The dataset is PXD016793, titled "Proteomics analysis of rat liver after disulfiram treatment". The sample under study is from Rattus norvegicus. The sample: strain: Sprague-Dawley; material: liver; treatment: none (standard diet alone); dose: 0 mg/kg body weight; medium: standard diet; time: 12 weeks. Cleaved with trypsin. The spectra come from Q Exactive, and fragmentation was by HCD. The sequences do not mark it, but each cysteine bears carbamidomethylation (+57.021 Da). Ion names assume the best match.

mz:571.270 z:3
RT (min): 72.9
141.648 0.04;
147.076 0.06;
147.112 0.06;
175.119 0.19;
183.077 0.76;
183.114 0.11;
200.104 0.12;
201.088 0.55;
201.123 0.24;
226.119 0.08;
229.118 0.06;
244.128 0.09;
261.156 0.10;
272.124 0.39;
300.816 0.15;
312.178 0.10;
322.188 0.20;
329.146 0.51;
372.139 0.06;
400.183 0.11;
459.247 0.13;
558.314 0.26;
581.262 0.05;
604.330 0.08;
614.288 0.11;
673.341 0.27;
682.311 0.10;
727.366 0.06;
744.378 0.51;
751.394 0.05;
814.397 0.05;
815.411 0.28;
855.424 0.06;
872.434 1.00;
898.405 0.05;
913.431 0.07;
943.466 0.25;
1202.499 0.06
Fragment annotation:
| m/z | ion |
|---|---|
| 175.12 | y1 |
| 322.19 | y2 |
| 581.26 | y5 |
| 614.29 | b5 |
| 682.31 | y6 |
| 727.37 | b6 |
| 814.40 | b7 |
| 898.41 | y8 |
Ranking:
  NLRDDISSETSGDFR (90%)
PTMs: none | Chemical formula: C69H110N22O29 | Theoretical neutral mass: 1710.7809 Da | Share of listed intensity explained: 11% | Bonds covered: 7 of 14 | Protein: Annexin A3 (Anxa3, P14669) | Protein positions: 140-154 | Neutral mass: 1710.788 Da | Stretches of unproven order: N1-D5, S8-E9, S11-D13